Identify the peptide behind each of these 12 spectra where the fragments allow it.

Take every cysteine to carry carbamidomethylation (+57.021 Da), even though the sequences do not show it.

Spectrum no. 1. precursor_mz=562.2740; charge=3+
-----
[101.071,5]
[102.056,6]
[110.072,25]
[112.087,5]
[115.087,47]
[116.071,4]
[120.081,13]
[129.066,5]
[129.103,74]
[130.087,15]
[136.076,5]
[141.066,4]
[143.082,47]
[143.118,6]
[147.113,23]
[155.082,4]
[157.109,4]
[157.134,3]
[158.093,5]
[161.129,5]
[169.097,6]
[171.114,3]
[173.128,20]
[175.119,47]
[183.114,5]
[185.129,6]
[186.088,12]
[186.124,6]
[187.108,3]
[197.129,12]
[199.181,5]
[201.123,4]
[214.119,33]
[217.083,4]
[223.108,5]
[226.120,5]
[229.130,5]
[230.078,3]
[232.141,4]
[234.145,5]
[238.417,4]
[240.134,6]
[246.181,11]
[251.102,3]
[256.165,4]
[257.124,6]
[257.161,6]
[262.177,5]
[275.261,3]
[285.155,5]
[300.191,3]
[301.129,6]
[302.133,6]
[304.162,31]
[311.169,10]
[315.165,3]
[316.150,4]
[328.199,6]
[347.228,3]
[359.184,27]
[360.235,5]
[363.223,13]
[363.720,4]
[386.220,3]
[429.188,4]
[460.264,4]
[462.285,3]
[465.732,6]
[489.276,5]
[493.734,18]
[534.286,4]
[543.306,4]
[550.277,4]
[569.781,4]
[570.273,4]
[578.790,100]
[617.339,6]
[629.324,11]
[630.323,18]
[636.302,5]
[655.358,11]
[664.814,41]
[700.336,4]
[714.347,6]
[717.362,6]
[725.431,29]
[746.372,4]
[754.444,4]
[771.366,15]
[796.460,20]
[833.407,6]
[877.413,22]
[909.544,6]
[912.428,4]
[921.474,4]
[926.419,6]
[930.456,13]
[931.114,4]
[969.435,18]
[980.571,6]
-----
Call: AAGGVGDGLGPDQERER picked at isotope +1, probability 99%
Ion assignments: {"y10 2+": 578.79, "b2": 143.08, "y1": 175.12, "a2": 115.09, "y12 2+": 664.81, "internal GGV": 214.12, "y2": 304.16, "y5 2+": 359.18, "y8 2+": 493.73, "y8-NH3": 969.44, "y15 2+": 771.37, "internal AGG": 186.09, "y5": 717.36, "b4": 257.12, "immonium E": 102.06, "y13 2+": 714.35, "internal GL-CO": 143.12, "a4": 229.13, "internal AGGV": 285.16, "y11 2+": 636.30, "immonium Q": 101.07, "immonium R-NH3": 112.09, "internal AG": 129.07, "y1-NH3": 158.09, "y3": 460.26, "y7-NH3": 912.43, "y10-NH3 2+": 570.27, "internal GP": 155.08, "y5-NH3": 700.34, "y10-H2O 2+": 569.78, "y1-H2O": 157.11, "y9 2+": 550.28, "internal GL": 171.11, "internal GDG": 230.08}

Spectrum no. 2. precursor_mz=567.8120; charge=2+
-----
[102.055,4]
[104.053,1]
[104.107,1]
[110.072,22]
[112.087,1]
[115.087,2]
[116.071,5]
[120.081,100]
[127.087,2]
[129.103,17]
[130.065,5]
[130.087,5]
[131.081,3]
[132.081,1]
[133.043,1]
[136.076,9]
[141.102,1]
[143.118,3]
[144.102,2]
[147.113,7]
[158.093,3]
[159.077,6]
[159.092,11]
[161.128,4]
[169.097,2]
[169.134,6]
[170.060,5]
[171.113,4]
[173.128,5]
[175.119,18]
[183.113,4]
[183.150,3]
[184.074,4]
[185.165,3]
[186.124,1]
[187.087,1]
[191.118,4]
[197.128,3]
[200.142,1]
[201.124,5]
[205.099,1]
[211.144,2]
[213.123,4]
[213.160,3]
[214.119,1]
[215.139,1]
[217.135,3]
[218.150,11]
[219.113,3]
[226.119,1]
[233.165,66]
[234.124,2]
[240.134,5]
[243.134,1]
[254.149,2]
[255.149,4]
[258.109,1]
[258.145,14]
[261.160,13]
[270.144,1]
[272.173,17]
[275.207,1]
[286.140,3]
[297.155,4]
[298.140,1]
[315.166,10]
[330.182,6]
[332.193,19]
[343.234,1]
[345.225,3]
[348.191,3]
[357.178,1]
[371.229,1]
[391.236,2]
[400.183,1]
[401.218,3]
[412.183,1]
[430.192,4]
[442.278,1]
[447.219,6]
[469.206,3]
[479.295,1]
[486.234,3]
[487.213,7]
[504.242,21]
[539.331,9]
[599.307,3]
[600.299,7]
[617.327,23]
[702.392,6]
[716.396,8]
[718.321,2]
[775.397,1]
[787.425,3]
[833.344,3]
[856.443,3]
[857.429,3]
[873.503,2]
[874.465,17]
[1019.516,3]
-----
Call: no peptide assigned

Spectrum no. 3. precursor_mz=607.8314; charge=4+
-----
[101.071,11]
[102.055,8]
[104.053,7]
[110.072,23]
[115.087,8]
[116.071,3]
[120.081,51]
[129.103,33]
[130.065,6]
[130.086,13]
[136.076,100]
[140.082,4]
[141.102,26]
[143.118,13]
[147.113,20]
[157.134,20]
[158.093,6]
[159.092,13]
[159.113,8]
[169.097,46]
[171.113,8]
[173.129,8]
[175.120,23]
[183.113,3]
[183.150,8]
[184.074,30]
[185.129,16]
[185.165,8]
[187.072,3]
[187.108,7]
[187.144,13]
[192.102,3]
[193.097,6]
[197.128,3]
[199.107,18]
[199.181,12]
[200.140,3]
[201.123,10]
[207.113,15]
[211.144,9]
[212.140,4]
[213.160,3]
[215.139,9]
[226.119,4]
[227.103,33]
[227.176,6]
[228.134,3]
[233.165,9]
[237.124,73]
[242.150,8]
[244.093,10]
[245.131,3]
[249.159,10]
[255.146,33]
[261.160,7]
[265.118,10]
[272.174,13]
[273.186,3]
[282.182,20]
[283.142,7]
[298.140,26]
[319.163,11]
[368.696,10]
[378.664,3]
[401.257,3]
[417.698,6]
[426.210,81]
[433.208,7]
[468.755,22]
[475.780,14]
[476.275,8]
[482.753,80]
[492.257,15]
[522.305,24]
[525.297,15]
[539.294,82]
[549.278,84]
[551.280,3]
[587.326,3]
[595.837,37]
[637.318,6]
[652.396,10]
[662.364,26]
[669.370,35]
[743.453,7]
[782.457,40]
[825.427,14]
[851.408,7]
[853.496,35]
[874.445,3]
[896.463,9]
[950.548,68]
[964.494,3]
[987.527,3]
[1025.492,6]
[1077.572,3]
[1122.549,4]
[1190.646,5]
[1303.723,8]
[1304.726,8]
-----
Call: RAASNHVDILLLPEAYIGGYPR picked at isotope +3, probability 99%
Ion assignments: {"immonium Y": 136.08, "y5": 549.28, "b10 2+": 539.29, "b8 2+": 426.21, "b9 2+": 482.75, "b11 2+": 595.84, "internal PE": 227.10, "y2-NH3": 255.15, "internal PEA": 298.14, "y6": 662.36, "y1": 175.12, "immonium H": 110.07, "internal PE-CO": 199.11, "y4": 492.26, "y7": 825.43, "internal IG-CO": 143.12, "y2": 272.17, "internal IL-CO": 199.18, "b6 2+": 319.16, "b7 2+": 368.70, "y8": 896.46, "internal LP": 211.14, "internal LP-CO": 183.15, "internal IG": 171.11, "immonium E": 102.06, "b8": 851.41, "y9": 1025.49, "y1-NH3": 158.09, "internal IL": 227.18, "b6": 637.32, "b8-NH3 2+": 417.70, "y10": 1122.55, "b10": 1077.57, "b9": 964.49, "internal IGG": 228.13, "b11-NH3 2+": 587.33, "b19-NH3 2+": 987.53}

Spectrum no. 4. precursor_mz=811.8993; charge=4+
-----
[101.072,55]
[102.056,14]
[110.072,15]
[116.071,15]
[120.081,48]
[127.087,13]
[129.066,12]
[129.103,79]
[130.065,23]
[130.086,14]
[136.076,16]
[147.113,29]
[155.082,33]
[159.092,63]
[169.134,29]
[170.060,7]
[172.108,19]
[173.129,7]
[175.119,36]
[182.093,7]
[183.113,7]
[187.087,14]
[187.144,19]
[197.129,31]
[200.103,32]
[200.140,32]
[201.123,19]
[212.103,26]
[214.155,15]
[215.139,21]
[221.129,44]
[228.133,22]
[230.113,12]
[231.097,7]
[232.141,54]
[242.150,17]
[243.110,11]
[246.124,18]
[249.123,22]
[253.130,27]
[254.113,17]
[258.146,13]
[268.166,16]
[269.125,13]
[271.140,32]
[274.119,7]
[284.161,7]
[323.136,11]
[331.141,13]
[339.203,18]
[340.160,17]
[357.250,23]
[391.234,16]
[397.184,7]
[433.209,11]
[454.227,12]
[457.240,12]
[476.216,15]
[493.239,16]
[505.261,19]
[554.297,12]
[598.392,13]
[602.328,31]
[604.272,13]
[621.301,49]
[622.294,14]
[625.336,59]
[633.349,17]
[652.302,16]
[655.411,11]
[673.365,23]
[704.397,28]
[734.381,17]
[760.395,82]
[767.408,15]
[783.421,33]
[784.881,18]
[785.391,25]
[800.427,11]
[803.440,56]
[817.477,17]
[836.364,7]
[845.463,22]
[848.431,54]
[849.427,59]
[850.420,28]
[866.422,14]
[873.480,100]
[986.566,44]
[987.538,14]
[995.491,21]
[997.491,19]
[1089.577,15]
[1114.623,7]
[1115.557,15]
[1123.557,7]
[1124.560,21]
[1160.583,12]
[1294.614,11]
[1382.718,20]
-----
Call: QAALSWGATEGQAELKDEQAAE(+14.02)EIAKTEQK, probability 20% or QAALSWGATEGQAELKDEQAAEE(+14.02)IAKTEQK, probability 20%
The site of the modification is ambiguous.
Ion assignments (top candidate): {"y1-H2O": 129.10, "immonium W": 159.09, "a1": 101.07, "b3": 271.14, "b2": 200.10, "y1": 147.11, "y6": 704.40, "y4 2+": 253.13, "internal GAT-H2O": 212.10, "b8": 785.39, "a2": 172.11, "y4": 505.26, "y7": 817.48, "y5": 633.35, "b3-NH3": 254.11, "y20 2+": 1115.56, "y9": 1089.58, "immonium E": 102.06, "y1-NH3": 130.09, "y2-NH3": 258.15, "internal SWG": 331.14, "internal GAT": 230.11, "b5-NH3": 454.23, "b2-H2O": 182.09}

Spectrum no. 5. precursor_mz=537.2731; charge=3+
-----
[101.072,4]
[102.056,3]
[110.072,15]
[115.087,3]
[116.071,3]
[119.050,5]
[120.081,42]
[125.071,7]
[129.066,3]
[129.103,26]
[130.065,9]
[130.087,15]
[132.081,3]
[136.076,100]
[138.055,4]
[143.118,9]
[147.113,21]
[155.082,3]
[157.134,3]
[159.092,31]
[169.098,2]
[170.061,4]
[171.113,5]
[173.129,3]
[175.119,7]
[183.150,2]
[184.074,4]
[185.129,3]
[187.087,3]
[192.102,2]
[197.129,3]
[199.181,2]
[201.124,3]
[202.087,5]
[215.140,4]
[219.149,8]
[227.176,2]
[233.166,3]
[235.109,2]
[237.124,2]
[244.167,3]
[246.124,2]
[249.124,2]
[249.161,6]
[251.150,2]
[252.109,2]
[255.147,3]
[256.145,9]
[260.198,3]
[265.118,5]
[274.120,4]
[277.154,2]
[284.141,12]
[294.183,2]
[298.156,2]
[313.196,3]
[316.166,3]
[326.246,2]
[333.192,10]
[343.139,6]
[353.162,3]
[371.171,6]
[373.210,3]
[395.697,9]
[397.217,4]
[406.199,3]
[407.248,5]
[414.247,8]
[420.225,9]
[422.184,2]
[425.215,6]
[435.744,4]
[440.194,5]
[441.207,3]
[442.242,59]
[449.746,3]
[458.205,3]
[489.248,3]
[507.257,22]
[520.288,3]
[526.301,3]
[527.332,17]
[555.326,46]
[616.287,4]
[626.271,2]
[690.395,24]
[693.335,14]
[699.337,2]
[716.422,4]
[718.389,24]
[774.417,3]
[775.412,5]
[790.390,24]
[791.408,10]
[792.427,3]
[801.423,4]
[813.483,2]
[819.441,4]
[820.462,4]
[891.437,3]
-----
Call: RVGEIYTPWSSWK picked at isotope +1, probability 99%
Ion assignments: {"immonium Y": 136.08, "b4": 442.24, "b5": 555.33, "b2-NH3 2+": 120.08, "immonium W": 159.09, "y1-H2O": 129.10, "b6": 718.39, "y6": 790.39, "a6": 690.40, "y4": 507.26, "y1": 147.11, "a5": 527.33, "y1-NH3": 130.09, "y5": 693.34, "internal PW": 284.14, "y2": 333.19, "y6 2+": 395.70, "y3": 420.23, "internal PW-CO": 256.15, "a4": 414.25, "internal IY-CO": 249.16, "b4-NH3": 425.22, "internal PWS": 371.17, "internal YT": 265.12, "b7": 819.44, "b7-H2O": 801.42, "internal WS": 274.12, "internal EIY": 406.20, "b8-H2O 2+": 449.75, "y2-NH3": 316.17, "b3": 313.20, "internal PWSS": 458.21, "y4-H2O": 489.25, "y7": 891.44, "immonium E": 102.06, "internal PWS-H2O": 353.16, "internal YT-CO": 237.12, "internal WS-CO": 246.12, "internal IY": 277.15}

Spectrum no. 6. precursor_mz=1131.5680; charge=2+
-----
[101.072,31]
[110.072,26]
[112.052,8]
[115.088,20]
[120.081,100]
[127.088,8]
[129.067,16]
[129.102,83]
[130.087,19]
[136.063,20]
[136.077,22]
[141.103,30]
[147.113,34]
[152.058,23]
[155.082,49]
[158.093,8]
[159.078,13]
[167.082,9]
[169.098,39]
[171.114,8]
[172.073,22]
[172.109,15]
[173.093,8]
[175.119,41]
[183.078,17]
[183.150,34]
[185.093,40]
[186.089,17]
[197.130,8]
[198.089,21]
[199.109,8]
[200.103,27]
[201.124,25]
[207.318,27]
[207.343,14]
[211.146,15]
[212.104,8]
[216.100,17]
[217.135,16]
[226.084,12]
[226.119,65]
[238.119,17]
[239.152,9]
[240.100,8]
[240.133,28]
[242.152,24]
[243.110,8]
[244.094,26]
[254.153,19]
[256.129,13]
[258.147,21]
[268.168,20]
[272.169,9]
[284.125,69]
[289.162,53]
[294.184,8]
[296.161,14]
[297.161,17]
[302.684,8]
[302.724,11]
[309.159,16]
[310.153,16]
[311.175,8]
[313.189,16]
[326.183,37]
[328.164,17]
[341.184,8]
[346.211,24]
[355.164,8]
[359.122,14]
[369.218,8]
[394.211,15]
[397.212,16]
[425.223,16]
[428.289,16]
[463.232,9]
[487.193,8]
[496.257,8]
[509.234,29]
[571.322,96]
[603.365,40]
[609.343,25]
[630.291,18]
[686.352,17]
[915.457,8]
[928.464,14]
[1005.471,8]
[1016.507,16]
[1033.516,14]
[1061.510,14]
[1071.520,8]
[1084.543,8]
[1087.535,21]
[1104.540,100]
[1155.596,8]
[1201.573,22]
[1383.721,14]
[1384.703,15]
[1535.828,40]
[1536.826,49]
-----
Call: T(+79.97)SSQKLPLGLAGVLNAPEDNR picked at isotope +2, probability 50%
Ion assignments: {"y2": 289.16, "y15 iso1": 1536.83, "y1": 175.12, "y15": 1535.83, "immonium Q": 101.07, "b10-H2O": 1087.54, "y5": 630.29, "y8": 928.46, "y1-NH3": 158.09, "y11": 1155.60, "y10": 1084.54}

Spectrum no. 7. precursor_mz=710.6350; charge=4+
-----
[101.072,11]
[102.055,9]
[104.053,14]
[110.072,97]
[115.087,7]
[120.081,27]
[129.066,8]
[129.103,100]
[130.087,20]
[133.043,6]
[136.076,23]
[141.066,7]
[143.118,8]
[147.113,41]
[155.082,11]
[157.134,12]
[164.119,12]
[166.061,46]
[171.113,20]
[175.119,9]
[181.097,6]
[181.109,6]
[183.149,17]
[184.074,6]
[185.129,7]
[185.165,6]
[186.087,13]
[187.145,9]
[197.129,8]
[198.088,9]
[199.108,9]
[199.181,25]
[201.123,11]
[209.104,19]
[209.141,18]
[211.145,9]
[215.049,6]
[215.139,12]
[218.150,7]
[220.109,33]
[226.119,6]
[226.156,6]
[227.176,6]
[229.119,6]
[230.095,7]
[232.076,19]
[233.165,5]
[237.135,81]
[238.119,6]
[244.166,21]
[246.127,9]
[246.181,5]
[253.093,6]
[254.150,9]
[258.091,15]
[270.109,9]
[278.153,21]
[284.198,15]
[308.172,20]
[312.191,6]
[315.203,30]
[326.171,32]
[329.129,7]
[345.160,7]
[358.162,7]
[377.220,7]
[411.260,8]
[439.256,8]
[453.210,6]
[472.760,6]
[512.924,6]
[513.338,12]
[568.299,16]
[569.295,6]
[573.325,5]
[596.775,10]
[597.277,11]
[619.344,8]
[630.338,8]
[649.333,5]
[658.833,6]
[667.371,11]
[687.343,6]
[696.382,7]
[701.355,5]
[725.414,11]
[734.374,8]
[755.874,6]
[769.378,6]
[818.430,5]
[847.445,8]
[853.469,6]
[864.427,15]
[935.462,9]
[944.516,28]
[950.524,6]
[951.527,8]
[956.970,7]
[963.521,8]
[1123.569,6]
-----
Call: VHACLYFIRPTGHTLKPLDIEVMK picked at isotope +1, probability 90%
Ion assignments: {"y1-H2O": 129.10, "immonium H": 110.07, "b2": 237.14, "y1": 147.11, "internal PLD": 326.17, "y8": 944.52, "immonium F": 120.08, "immonium Y": 136.08, "y2": 278.15, "b3": 308.17, "y1-NH3": 130.09, "a2": 209.14, "internal PLDIE": 568.30, "immonium M": 104.05, "internal PLDIEV": 667.37, "immonium E": 102.06, "y5": 619.34, "y6": 734.37, "internal PLDI": 439.26, "internal DIE": 358.16, "y3": 377.22, "internal ACL": 345.16, "y8 2+": 472.76, "immonium C(cam)": 133.04}

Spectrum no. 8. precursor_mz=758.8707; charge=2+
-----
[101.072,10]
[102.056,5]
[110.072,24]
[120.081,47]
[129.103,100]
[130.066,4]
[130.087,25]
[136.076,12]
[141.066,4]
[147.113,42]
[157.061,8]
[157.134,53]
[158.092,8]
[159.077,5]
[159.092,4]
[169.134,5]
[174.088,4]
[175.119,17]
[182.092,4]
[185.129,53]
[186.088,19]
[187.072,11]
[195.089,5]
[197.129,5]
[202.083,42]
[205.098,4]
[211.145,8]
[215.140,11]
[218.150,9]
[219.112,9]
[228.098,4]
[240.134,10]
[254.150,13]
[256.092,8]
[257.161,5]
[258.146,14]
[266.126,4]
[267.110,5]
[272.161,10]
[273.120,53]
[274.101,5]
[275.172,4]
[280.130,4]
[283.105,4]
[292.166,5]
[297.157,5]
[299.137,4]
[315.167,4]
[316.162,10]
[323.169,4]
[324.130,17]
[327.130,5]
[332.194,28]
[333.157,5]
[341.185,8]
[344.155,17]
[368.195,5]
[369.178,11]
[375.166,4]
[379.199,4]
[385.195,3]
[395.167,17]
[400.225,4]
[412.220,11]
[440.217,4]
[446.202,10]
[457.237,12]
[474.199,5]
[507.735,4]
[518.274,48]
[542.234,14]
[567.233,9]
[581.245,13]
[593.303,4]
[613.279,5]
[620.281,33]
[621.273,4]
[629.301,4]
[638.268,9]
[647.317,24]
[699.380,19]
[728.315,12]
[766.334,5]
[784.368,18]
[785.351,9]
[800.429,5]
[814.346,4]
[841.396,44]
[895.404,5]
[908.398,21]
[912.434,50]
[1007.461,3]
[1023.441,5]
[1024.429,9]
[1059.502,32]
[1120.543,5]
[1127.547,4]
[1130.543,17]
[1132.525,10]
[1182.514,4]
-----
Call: LASNAFAGHEWGQK picked at isotope +1, probability 99%
Ion assignments: {"y1-H2O": 129.10, "a2": 157.13, "internal ASN": 273.12, "b2": 185.13, "y8": 912.43, "y4": 518.27, "immonium F": 120.08, "y7": 841.40, "internal SN": 202.08, "y1": 147.11, "y9": 1059.50, "y3": 332.19, "y1-NH3": 130.09, "y5": 647.32, "immonium H": 110.07, "internal NA": 186.09, "y6": 784.37, "internal GHE": 324.13, "y10": 1130.54, "internal ASNA": 344.16, "internal AGHE": 395.17, "y2-NH3": 258.15, "b3-H2O": 254.15, "b5": 457.24, "b4-NH3": 369.18, "immonium Q": 101.07, "b3": 272.16, "internal AF": 219.11, "internal NA-CO": 158.09, "b4-H2O": 368.20, "immonium E": 102.06, "internal GH": 195.09, "y8-NH3": 895.40, "y2-H2O": 257.16, "internal NAF": 333.16, "internal HE": 267.11, "internal AS": 159.08, "internal AGH": 266.13, "b5-NH3": 440.22, "y5-H2O": 629.30, "internal AS-H2O": 141.07, "internal SN-CO": 174.09, "immonium W": 159.09, "y3-NH3": 315.17, "y2": 275.17}

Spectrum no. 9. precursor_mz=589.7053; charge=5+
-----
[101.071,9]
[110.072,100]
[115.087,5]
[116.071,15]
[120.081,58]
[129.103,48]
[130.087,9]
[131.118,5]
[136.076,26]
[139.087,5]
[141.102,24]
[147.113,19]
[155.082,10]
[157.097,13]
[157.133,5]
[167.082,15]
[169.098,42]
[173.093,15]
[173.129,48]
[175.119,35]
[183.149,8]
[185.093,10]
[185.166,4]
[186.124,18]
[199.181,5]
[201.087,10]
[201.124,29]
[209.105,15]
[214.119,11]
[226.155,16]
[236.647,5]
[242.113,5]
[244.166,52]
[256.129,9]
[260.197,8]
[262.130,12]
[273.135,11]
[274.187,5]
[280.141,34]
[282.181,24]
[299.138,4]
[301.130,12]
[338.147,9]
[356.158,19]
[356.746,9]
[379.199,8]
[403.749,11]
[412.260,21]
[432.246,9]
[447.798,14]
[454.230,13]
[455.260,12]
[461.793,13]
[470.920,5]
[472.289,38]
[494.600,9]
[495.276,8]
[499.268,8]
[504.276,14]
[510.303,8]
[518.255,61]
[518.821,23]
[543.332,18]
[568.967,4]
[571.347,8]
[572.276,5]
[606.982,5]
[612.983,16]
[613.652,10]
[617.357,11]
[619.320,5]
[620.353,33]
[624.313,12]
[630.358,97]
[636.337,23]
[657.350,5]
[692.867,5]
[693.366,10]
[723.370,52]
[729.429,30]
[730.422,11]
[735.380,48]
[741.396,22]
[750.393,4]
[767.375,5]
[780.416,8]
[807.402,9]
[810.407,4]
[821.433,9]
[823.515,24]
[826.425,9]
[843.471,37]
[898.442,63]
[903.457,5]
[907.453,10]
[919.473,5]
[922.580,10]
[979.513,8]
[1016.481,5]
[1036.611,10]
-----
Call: LSPALIAEHGKDIQHAPGSNPSSGFSTPK picked at isotope +1, probability 80% or LSPALIAEHGKDIQHAPGSN(+0.98)PSSGFSTPK, probability 5%
Deamidation and a 13C precursor both add about 1 Da.
Ion assignments (top candidate): {"immonium H": 110.07, "immonium F": 120.08, "y7": 723.37, "y2": 244.17, "y1-H2O": 129.10, "a2": 173.13, "b2": 201.12, "internal PAL": 282.18, "y6": 636.34, "y1": 147.11, "internal PGSN": 356.16, "y2-H2O": 226.16, "y9 2+": 454.23, "y9": 907.45, "internal AEH": 338.15, "internal SPA": 256.13, "y4": 432.25, "y1-NH3": 130.09, "immonium Q": 101.07, "b10 2+": 495.28, "internal PGS": 242.11, "y8": 810.41, "internal SNP": 299.14}

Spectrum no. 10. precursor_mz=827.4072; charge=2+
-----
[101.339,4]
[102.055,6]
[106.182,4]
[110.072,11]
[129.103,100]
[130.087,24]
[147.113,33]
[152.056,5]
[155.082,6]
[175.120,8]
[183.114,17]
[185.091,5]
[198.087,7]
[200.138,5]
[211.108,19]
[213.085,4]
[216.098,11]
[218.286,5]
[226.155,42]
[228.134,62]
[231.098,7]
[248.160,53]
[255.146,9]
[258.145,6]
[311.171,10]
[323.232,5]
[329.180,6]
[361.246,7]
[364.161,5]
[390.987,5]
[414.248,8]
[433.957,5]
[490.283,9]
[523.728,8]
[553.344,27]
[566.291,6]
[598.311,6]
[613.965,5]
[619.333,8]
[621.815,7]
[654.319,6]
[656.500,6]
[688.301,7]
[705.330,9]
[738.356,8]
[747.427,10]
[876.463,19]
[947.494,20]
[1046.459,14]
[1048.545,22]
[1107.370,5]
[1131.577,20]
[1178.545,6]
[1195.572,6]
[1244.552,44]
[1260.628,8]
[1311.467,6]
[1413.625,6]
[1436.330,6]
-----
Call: INTEM(+15.99)TAEKEELTK picked at isotope +1, probability 99%
Ion assignments: {"y1-H2O": 129.10, "b2": 228.13, "y2": 248.16, "y1": 147.11, "y1-NH3": 130.09, "y9": 1048.55, "y8": 947.49, "y7": 876.46, "b2-NH3": 211.11, "internal NT": 216.10, "b3-H2O": 311.17, "y6": 747.43, "y4": 490.28, "y11-CH4SO": 1260.63, "y5": 619.33, "b6-H2O": 688.30, "y3": 361.25, "internal NT-H2O": 198.09, "internal TE": 231.10, "immonium E": 102.06, "internal EK": 258.15, "b3": 329.18, "y10-NH3": 1178.55, "y10": 1195.57, "a2": 200.14, "internal TE-H2O": 213.09}

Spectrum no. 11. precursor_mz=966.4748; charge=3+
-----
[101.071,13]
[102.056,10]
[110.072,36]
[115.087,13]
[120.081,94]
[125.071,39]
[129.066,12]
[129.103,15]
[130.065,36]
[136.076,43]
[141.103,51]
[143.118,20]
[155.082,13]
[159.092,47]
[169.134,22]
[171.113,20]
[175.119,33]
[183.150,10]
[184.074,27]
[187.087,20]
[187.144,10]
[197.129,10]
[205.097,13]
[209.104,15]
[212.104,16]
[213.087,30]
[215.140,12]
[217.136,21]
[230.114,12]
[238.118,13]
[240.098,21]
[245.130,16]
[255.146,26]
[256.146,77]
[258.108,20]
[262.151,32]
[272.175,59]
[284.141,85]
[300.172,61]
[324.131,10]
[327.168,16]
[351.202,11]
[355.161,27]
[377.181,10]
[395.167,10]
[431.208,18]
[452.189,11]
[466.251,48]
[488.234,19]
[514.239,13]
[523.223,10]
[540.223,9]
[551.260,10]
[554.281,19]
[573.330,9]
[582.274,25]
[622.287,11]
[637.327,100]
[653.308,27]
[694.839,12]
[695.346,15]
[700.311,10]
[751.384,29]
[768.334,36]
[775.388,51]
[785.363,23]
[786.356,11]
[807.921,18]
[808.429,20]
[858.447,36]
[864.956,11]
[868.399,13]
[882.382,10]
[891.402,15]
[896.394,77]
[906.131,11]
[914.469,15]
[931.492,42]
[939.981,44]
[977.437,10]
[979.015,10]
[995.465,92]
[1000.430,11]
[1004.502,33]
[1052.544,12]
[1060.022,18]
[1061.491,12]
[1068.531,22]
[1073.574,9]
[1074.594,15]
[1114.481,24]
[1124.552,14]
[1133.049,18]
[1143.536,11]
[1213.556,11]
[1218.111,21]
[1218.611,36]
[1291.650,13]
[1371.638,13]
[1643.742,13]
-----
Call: LWIGPTIGTLSNPDAFVNGGWWHDSR picked at isotope +1, probability 75% or LWIGPTIGTLSN(+0.98)PDAFVNGGWWHDSR, probability 15%
Deamidation and a 13C precursor both add about 1 Da.
Ion assignments (top candidate): {"immonium F": 120.08, "b2": 300.17, "a2": 272.18, "immonium W": 159.09, "immonium H": 110.07, "y1": 175.12, "y2": 262.15, "y9": 1114.48, "y6-H2O": 868.40, "y14": 1643.74, "y4": 514.24, "y8": 1000.43, "y10": 1213.56, "y3": 377.18, "y5": 700.31}

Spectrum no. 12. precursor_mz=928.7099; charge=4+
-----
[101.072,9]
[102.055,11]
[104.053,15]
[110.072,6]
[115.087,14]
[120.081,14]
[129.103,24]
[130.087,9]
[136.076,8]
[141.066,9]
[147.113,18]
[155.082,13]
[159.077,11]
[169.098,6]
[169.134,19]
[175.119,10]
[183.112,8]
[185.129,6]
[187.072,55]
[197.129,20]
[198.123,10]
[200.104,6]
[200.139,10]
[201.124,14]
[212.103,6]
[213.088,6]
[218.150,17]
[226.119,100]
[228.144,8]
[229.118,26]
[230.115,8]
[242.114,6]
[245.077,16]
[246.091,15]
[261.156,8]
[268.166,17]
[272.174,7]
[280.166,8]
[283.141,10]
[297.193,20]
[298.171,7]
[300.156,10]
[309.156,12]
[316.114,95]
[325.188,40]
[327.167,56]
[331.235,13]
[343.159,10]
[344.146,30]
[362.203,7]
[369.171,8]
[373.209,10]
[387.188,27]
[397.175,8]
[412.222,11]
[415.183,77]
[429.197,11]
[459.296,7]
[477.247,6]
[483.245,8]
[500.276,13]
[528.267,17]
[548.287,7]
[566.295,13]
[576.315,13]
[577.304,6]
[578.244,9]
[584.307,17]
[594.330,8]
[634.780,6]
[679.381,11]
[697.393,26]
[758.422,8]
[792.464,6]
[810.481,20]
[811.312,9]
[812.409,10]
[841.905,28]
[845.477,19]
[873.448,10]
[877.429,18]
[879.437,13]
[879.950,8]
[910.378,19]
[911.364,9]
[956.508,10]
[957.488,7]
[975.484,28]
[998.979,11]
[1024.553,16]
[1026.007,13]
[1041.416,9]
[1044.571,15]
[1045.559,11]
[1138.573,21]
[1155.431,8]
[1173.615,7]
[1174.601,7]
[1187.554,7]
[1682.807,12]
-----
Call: ADEVIPGAVSTALLPQTPVAPESESEPSRPAT(+79.97)ATNK picked at isotope +1, probability 45% or ADEVIPGAVSTALLPQTPVAPESESEPS(+79.97)RPATATNK picked at isotope +1, probability 35%
The site of the modification is ambiguous.
Ion assignments (top candidate): {"internal PGA": 226.12, "b3": 316.11, "b4": 415.18, "internal PQT": 327.17, "b2": 187.07, "internal PGAV": 325.19, "internal DEV": 344.15, "y19-H3PO4 2+": 975.48, "y16-H3PO4 2+": 841.91, "a4": 387.19, "y1-H2O": 129.10, "y22-H3PO4 2+": 1138.57, "y17-H3PO4 2+": 877.43, "y1": 147.11, "internal IPG": 268.17, "b5": 528.27, "y10-H3PO4": 1024.55, "y20-H3PO4 2+": 1026.01, "a5": 500.28, "y16-H3PO4": 1682.81, "internal PQT-H2O": 309.16, "internal PGAVS": 412.22, "a2": 159.08, "immonium E": 102.06, "internal STAL": 373.21, "y1-NH3": 130.09, "immonium Q": 101.07, "y2": 261.16, "b4-H2O": 397.18, "y3": 362.20, "y22 2+": 1187.55, "y11-H3PO4 2+": 577.30}

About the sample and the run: Organism: Neurospora crassa. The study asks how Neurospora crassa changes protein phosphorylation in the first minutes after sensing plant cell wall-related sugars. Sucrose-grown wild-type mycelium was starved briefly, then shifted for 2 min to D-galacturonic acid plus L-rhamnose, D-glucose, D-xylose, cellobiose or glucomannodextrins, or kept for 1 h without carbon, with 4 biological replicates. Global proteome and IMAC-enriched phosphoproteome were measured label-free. Digestion was done with trypsin. Source instrument: Q Exactive.